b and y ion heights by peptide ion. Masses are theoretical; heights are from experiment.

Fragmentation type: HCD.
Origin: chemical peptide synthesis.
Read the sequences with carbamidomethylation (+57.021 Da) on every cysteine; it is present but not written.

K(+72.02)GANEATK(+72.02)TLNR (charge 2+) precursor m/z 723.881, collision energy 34
175.119 = 901 y1
258.145 = 671 b2
289.162 = 236 y2
329.182 = 1000 b3
402.246 = 214 y3
443.225 = 192 b4
503.294 = 575 y4
703.410 = 260 y5
804.457 = 596 y6
875.495 = 737 y7
1004.537 = 405 y8
1118.580 = 387 y9
1189.617 = 182 y10

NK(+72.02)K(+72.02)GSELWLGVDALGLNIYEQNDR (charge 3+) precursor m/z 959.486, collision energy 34
175.119 = 297 y1
258.145 = 32 b3^2+
290.146 = 52 y2
315.166 = 215 b2
330.172 = 33 b5^2+
404.189 = 75 y3
515.282 = 165 b3
532.247 = 209 y4
544.275 = 199 b8^2+
572.304 = 59 b4
600.817 = 90 b9^2+
629.327 = 125 b10^2+
659.336 = 31 b5
661.290 = 259 y5
678.862 = 33 b11^2+
736.375 = 16 b12^2+
771.894 = 19 b13^2+
788.378 = 111 b6
824.353 = 581 y6
901.463 = 407 b7
937.437 = 160 y7
970.510 = 15 b17^2+
1051.480 = 546 y8
1087.542 = 301 b8
1164.564 = 259 y9
1200.626 = 114 b9
1221.586 = 1000 y10
1257.647 = 114 b10
1334.670 = 209 y11
1356.716 = 30 b11
1405.707 = 122 y12
1520.734 = 184 y13
1619.802 = 35 y14
1676.824 = 110 y15

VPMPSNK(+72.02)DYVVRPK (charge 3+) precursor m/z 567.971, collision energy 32
147.113 = 131 y1
197.128 = 270 b2
244.166 = 151 y2
299.705 = 22 y5^2+
328.169 = 60 b3
381.237 = 128 y6^2+
400.267 = 162 y3
413.710 = 66 b7^2+
438.751 = 2 y7^2+
471.223 = 41 b8^2+
499.335 = 362 y4
538.809 = 43 y8^2+
552.755 = 23 b9^2+
595.830 = 44 y9^2+
598.404 = 353 y5
602.289 = 8 b10^2+
626.297 = 45 b6
639.346 = 69 y10^2+
651.824 = 6 b11^2+
687.872 = 1000 y11^2+
729.874 = 41 b12^2+
753.393 = 289 y12^2+
761.467 = 277 y6
801.919 = 49 y13^2+
876.494 = 166 y7
941.440 = 144 b8
1076.610 = 32 y8
1104.503 = 34 b9
1190.653 = 28 y9
1203.571 = 4 b10
1277.685 = 19 y10
1374.738 = 18 y11

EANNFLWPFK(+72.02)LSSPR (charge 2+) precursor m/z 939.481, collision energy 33
175.119 = 15 y1
201.087 = 13 b2
272.172 = 50 y2
315.130 = 23 b3
359.204 = 35 y3
429.173 = 30 b4
446.236 = 62 y4
502.282 = 15 y8^2+
559.320 = 68 y5
576.241 = 72 b5
595.322 = 9 y9^2+
689.325 = 18 b6
759.436 = 41 y6
875.405 = 14 b7
906.504 = 36 y7
972.457 = 3 b8
1003.557 = 1000 y8
1189.636 = 522 y9
1302.720 = 249 y10
1449.789 = 59 y11
1563.832 = 19 y12
1677.875 = 6 y13

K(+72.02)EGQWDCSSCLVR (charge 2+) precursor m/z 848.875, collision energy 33
175.119 = 768 y1
274.187 = 206 y2
330.166 = 1000 b2
387.187 = 628 b3
387.271 = 140 y3
515.246 = 325 b4
701.325 = 115 b5
816.352 = 77 b6
996.424 = 506 y8

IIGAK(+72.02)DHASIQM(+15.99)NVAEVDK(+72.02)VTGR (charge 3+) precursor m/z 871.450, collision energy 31
175.119 = 458 y1
227.175 = 261 b2
232.140 = 190 y2
284.197 = 68 b3
355.234 = 9 b4
432.257 = 66 y4
555.350 = 20 b5
573.312 = 59 y10^2+
603.828 = 24 b11^2+
632.373 = 142 y5
677.345 = 62 b12^2+
734.367 = 155 b13^2+
747.400 = 213 y6
767.880 = 55 y13^2+
783.901 = 105 b14^2+
846.468 = 159 y7
878.473 = 23 b8
903.457 = 7 y16^2+
965.505 = 68 b9
971.986 = 127 y17^2+
975.511 = 244 y8
1029.500 = 60 y18^2+
1046.548 = 1000 y9
1078.589 = 146 b10
1129.558 = 22 y19^2+
1145.616 = 97 y10
1193.587 = 120 y21^2+
1206.648 = 80 b11
1250.129 = 7 y22^2+
1259.659 = 16 y11
1353.683 = 59 b12
1406.694 = 18 y12
1467.726 = 37 b13

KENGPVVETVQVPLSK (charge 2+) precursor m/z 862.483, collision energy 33
147.113 = 307 y1
234.145 = 333 y2
258.145 = 74 b2
429.209 = 156 b4
444.282 = 1000 y4
543.350 = 126 y5
671.409 = 76 y6
789.430 = 93 b15^2+
871.525 = 76 y8
1053.557 = 77 b10
1181.616 = 203 b11
1280.684 = 344 b12

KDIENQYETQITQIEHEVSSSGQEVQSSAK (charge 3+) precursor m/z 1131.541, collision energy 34
147.113 = 391 y1
218.150 = 308 y2
244.129 = 442 b2
305.182 = 469 y3
357.213 = 393 b3
392.214 = 823 y4
486.256 = 344 b4
520.273 = 392 y5
619.341 = 435 y6
748.384 = 483 y7
933.464 = 386 y9
1020.463 = 573 b8
1050.498 = 353 b17^2+
1107.528 = 365 y11
1136.556 = 245 y21^2+
1194.560 = 1000 y12
1249.570 = 346 b10
1251.601 = 500 y23^2+
1293.628 = 566 y13
1422.671 = 481 y14
1559.730 = 319 y15
1688.772 = 272 y16

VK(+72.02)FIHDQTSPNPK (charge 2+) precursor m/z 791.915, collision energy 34
147.113 = 198 y1
244.166 = 999 y2
300.192 = 1000 b2
358.208 = 167 y3
447.260 = 652 b3
455.261 = 365 y4
512.246 = 168 y9^2+
542.293 = 131 y5
560.344 = 70 b4
642.323 = 186 y11^2+
643.341 = 153 y6
697.403 = 104 b5
742.381 = 258 y12^2+
771.400 = 184 y7
812.430 = 154 b6
886.427 = 420 y8
940.489 = 123 b7
1023.485 = 702 y9
1041.536 = 128 b8
1128.568 = 164 b9
1136.569 = 232 y10
1283.638 = 444 y11
1339.664 = 225 b11

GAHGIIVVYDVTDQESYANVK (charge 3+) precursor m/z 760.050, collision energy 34
129.066 = 44 b2
147.113 = 188 y1
246.181 = 160 y2
266.125 = 119 b3
323.146 = 230 b4
360.224 = 257 y3
374.229 = 73 b8^2+
431.261 = 286 y4
436.230 = 456 b5
455.761 = 33 b9^2+
469.733 = 33 y8^2+
513.274 = 83 b10^2+
549.314 = 481 b6
594.325 = 208 y5
613.332 = 44 b12^2+
648.383 = 1000 b7
681.357 = 452 y6
747.451 = 826 b8
810.399 = 401 y7
910.515 = 170 b9
938.458 = 247 y8
1025.542 = 664 b10
1053.485 = 452 y9
1124.610 = 123 b11
1154.532 = 494 y10
1253.601 = 78 y11
1368.628 = 100 y12
1531.691 = 42 y13